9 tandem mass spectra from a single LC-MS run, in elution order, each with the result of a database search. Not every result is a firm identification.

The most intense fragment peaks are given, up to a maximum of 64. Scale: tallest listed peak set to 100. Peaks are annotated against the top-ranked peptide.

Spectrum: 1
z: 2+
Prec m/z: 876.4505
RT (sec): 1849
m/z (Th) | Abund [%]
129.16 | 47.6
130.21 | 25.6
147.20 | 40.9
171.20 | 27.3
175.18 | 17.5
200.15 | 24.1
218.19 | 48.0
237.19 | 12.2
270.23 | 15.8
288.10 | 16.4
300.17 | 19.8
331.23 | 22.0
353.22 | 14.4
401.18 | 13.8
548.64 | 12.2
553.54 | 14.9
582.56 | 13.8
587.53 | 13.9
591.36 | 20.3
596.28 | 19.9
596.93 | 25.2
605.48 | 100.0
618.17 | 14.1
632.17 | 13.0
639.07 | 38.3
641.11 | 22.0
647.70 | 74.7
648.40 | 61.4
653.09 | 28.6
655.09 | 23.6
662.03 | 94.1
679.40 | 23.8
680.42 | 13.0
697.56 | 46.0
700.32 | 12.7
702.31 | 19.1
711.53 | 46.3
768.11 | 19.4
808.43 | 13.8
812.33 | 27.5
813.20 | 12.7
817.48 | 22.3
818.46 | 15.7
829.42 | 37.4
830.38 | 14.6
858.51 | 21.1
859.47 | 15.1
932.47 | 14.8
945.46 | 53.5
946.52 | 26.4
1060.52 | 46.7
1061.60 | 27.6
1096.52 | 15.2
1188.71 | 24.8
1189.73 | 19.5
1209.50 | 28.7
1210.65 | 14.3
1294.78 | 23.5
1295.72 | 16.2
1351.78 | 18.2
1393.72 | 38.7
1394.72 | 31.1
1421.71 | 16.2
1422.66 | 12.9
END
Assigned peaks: 147.20: y1 +K; 218.19: y2 +A; 331.23: y3 +I; 808.43: y7; 945.46: y8 +H; 1060.52: y9 +D; 1188.71: y10 +K; 1351.78: y11 +Y; 171.20: b2 +LG; 300.17: b3 +E; 401.18: b4 +T; 1209.50: b10; 605.48: b10++; 662.03: b11++ +I; 1421.71: b12 +V; 711.53: b12++; 768.11: b13++ +I; 129.16: y1-H2O; 200.15: y2-H2O; 946.52: y8 isotope; 1061.60: y9 isotope; 1189.73: y10 isotope; 1210.65: b10 isotope; 1422.66: b12 isotope
Top hit: LGETYKDHENIVIAK + a sodium ion in place of a proton (+21.982 Da) (site open)
Match confidence: 0.90
Also possible: none in contention

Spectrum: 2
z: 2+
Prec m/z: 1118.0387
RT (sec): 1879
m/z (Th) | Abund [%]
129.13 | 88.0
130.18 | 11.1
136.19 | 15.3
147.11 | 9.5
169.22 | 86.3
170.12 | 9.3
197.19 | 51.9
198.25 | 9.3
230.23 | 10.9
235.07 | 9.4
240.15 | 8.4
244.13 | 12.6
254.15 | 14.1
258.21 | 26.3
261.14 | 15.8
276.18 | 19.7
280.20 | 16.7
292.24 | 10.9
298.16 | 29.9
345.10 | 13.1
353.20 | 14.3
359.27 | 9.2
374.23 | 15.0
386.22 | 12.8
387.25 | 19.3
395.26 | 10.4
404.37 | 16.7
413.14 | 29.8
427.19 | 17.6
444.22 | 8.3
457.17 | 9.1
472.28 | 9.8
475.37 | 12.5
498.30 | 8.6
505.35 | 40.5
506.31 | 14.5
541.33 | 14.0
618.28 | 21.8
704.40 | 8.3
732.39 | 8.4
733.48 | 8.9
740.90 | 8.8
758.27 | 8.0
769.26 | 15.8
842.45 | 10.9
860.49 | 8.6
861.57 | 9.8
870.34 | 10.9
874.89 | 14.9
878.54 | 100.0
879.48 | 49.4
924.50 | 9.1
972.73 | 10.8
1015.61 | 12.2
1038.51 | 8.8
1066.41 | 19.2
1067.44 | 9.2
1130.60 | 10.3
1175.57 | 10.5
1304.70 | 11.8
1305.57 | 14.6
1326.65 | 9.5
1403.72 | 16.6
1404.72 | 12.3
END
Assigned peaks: 147.11: y1 +K; 276.18: y2 +E; 404.37: y3 +Q; 505.35: y4 +T; 618.28: y5 +L; 878.54: y7 +PY; 1015.61: y8 +H; 1175.57: y9 +C(+57.02); 1304.70: y10 +E; 1403.72: y11 +V; 972.73: y16++; 292.24: b2 +YK; 704.40: b6; 129.13: y1-H2O; 258.21: y2-H2O; 386.22: y3-H2O; 387.25: y3-NH3; 860.49: y7-H2O; 506.31: y4 isotope; 879.48: y7 isotope; 1404.72: y11 isotope
Top hit: YKPVTN(+0.98)QVEC(+57.02)HPYLTQEK
Match confidence: 0.85
Also possible: none in contention
Molecular formula: C99H151N25O32S
Backbone bonds with an ion: 12 of 17

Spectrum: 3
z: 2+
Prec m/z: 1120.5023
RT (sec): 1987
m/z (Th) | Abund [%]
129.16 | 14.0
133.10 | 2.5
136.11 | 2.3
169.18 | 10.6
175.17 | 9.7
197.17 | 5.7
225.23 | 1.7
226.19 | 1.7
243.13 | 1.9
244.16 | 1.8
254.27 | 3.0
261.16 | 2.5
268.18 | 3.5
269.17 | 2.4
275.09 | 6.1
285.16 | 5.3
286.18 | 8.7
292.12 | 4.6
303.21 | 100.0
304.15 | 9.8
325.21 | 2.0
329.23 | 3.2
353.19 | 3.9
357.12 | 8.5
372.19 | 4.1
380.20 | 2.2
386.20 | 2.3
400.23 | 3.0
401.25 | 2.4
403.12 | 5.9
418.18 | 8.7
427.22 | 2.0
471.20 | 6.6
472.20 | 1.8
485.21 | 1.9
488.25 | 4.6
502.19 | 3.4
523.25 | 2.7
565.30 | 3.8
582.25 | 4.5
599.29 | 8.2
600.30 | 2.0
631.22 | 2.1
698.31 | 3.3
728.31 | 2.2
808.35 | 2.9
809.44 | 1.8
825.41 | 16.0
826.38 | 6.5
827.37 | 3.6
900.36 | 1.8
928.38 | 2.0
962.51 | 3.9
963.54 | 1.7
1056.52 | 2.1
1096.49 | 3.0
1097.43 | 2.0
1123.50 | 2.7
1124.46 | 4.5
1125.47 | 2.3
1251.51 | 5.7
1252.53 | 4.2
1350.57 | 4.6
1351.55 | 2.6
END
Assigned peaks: 175.17: y1 +R; 303.21: y2 +Q; 418.18: y3 +N(+0.98); 565.30: y4 +F; 728.31: y5 +Y; 825.41: y6 +P; 962.51: y7 +H; 1251.51: y9 +EC(+57.02); 1350.57: y10 +V; 292.12: b2 +YK; 488.25: b4 +PV; 285.16: y2-H2O; 286.18: y2-NH3; 400.23: y3-H2O; 808.35: y6-NH3; 275.09: b2-NH3; 372.19: b3-NH3; 471.20: b4-NH3; 631.22: b5-NH3; 472.20: b4-NH3 isotope; 809.44: y6-NH3 isotope; 826.38: y6 isotope; 963.54: y7 isotope; 1252.53: y9 isotope; 1351.55: y10 isotope
Top hit: YKPVC(+57.02)NQVEC(+57.02)HPYFN(+0.98)QR
Match confidence: 0.95
Also possible: none in contention
Molecular formula: C98H142N28O29S2
Backbone bonds with an ion: 11 of 16

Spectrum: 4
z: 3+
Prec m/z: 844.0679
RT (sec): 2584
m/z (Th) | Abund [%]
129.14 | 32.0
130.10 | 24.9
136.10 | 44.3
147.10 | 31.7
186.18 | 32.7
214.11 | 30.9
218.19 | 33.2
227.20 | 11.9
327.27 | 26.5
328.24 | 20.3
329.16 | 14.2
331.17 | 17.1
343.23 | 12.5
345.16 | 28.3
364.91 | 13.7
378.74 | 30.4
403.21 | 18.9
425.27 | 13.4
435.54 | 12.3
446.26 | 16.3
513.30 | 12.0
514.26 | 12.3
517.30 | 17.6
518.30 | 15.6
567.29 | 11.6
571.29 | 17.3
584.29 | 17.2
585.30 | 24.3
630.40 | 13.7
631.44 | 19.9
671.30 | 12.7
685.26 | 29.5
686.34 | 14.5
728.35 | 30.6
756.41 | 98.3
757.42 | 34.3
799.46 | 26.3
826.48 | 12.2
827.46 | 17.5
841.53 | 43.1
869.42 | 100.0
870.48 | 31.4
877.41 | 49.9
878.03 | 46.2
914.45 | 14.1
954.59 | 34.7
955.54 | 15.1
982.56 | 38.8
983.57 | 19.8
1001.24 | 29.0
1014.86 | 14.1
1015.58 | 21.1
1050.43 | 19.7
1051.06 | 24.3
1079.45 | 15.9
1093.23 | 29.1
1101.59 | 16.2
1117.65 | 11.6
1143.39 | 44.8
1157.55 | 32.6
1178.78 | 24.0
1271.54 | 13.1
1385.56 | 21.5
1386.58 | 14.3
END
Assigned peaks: 147.10: y1 +K; 218.19: y2 +A; 403.21: y4 +GQ; 630.40: y6 +QV; 1157.55: y10; 1271.54: y11 +N; 1385.56: y12 +N; 345.16: b3 +TSR; 571.29: b5 +PE; 685.26: b6 +N; 343.23: b6++; 756.41: b7 +A; 378.74: b7++; 869.42: b8 +I; 435.54: b8++; 982.56: b9 +I; 877.41: b15++; 1014.86: b17++ +FQ; 1093.23: b19++ +VG; 129.14: y1-H2O; 914.45: y16-H2O++; 327.27: b3-H2O; 425.27: b4-NH3; 728.35: a7; 1117.65: a10; 136.10: imm(Y); 686.34: b6 isotope; 757.42: b7 isotope; 870.48: b8 isotope; 983.57: b9 isotope; 1386.58: y12 isotope
Top hit: TSRPENAIIYNNNEDFQVGQAK, carrying a sodium ion in place of a proton (+21.982 Da) at an undetermined site
Match confidence: 0.90
Also possible: none in contention

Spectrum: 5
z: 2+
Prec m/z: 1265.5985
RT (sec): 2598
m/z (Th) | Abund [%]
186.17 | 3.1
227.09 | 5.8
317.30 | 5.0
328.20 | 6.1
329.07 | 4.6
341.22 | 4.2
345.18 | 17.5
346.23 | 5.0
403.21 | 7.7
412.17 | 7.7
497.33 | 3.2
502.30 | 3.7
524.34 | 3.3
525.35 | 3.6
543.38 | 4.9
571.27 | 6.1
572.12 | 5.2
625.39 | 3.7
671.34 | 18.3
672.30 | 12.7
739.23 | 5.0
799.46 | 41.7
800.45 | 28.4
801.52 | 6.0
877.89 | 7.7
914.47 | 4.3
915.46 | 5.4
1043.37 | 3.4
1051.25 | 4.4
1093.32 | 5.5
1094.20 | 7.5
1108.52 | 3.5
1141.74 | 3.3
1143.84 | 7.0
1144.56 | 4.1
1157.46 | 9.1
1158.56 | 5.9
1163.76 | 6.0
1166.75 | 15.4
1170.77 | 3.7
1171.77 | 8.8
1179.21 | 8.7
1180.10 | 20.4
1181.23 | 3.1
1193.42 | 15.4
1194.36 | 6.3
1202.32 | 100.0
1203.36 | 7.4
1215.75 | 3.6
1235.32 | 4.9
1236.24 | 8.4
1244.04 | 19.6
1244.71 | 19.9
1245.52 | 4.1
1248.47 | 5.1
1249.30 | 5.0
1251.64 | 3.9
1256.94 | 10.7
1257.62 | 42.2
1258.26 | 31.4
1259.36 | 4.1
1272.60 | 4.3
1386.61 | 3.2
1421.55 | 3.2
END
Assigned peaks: 403.21: y4; 502.30: y5 +V; 914.47: y8 +D(+21.98)FQ; 1043.37: y9 +E; 1157.46: y10 +N; 1171.77: y20++; 345.18: b3 +TSR; 571.27: b5 +PE; 739.23: b7-NH3; 317.30: a3; 543.38: a5; 1158.56: y10 isotope
Top hit: TSRPENAIIYNNNEDFQVGQAK with a sodium ion in place of a proton (+21.982 Da); the site is not settled
Match confidence: 0.90
Also possible: none in contention

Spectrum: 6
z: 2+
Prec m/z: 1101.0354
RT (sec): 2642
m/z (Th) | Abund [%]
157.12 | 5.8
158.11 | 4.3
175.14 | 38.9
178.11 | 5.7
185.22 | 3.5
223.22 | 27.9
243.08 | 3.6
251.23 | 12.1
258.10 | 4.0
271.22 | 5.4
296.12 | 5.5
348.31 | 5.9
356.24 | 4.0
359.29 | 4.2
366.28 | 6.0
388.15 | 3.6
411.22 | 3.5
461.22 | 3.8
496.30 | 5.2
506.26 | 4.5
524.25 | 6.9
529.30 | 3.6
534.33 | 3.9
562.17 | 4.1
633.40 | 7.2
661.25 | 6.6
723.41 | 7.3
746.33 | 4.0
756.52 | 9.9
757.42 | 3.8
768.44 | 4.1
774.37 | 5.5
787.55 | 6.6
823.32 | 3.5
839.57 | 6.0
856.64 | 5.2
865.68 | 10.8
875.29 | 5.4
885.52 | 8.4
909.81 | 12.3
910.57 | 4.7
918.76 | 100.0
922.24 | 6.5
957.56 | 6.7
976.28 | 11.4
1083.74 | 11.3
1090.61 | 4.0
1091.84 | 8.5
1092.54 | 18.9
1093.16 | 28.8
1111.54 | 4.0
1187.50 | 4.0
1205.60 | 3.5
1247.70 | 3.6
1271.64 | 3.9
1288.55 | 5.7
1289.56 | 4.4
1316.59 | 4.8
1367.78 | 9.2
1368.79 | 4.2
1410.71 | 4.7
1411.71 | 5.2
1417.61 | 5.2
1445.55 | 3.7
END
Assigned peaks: -
Top hit: no confident match

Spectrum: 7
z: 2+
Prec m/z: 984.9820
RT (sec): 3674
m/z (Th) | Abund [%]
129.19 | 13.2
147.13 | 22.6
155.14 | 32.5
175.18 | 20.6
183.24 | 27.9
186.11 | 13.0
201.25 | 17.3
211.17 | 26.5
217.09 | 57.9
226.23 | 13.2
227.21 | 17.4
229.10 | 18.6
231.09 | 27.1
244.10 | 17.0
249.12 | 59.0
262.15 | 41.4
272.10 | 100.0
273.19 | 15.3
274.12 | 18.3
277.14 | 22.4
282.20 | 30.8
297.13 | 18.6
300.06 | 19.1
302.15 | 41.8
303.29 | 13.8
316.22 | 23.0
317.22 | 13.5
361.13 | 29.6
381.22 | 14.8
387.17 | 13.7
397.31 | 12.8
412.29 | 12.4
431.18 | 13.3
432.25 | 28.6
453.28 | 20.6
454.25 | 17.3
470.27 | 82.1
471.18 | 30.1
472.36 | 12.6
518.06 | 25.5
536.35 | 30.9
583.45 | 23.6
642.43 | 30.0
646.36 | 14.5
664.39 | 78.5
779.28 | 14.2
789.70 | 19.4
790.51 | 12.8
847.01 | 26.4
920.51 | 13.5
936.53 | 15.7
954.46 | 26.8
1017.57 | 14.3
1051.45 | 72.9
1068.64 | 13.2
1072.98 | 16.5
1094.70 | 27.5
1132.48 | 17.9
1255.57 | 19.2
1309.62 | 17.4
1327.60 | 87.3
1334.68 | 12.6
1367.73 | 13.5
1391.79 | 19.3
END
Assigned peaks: -
Top hit: unassigned

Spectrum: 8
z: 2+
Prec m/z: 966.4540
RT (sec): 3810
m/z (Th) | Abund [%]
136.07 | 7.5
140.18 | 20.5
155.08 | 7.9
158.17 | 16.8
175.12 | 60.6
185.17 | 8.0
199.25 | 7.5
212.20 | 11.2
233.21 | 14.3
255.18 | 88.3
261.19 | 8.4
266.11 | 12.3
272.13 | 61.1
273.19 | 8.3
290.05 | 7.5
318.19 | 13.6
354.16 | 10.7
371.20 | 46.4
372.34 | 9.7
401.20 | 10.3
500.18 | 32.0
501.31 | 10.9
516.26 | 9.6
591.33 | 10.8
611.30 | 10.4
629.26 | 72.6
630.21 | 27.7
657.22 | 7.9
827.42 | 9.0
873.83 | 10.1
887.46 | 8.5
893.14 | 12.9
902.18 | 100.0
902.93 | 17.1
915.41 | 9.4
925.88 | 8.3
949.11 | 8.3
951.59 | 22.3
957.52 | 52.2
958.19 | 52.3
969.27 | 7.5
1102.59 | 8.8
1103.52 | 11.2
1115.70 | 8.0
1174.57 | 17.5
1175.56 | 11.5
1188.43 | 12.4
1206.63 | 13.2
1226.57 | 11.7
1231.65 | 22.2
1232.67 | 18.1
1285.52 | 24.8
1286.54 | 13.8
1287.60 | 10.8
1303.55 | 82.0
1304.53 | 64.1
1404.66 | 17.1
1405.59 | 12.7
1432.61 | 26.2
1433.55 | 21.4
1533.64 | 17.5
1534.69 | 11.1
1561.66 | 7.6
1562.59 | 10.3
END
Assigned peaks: -
Top hit: none found

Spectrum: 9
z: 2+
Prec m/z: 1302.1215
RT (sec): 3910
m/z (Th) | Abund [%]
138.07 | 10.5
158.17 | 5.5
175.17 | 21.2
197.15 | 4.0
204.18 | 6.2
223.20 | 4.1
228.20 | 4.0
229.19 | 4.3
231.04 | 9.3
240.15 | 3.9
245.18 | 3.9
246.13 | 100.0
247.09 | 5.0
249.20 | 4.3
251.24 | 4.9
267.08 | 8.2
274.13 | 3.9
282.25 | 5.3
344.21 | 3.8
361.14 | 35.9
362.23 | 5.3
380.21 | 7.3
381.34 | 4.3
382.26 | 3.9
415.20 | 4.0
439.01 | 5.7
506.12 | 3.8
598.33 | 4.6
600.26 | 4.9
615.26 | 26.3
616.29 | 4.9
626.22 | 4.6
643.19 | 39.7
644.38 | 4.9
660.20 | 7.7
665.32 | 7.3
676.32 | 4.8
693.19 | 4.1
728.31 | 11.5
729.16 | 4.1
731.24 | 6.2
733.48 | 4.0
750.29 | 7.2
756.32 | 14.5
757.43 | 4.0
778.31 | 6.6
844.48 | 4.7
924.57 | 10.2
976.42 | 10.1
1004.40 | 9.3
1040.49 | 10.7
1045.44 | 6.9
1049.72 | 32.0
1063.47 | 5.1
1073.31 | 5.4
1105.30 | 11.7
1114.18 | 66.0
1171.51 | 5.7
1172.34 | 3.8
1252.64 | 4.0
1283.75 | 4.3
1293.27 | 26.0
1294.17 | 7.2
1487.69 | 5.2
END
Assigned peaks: 175.17: y1 +R; 246.13: y2 +A; 361.14: y3 +D; 660.20: y6 +PSD; 731.24: y7 +A; 844.48: y8 +I; 1040.49: y10 +PV; 1252.64: y12 +LV; 924.57: y17++; 1049.72: y19++ +HI; 1114.18: y20++ +E; 506.12: b4; 643.19: b5 +H; 756.32: b6 +I; 1004.40: b8 +PE(+21.98); 228.20: y2-H2O; 229.19: y2-NH3; 344.21: y3-NH3; 1105.30: y20-H2O++; 245.18: b2-NH3; 626.22: b5-NH3; 1073.31: b9-H2O; 615.26: a5; 728.31: a6; 976.42: a8; 1063.47: a9; 1293.27: precursor-H2O++; 362.23: y3 isotope; 644.38: b5 isotope; 757.43: b6 isotope
Top hit: FNDEHIPESPYLVPVIAPSDDAR and a sodium ion in place of a proton (+21.982 Da), position not fixed by the fragments
Match confidence: 0.90
Also possible: none in contention

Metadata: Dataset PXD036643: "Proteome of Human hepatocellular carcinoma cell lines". The sample was taken from Homo sapiens. The digestion used trypsin. Measured on Q Exactive HF (HCD). Fragments were measured at unit resolution, so match them within 0.5 m/z.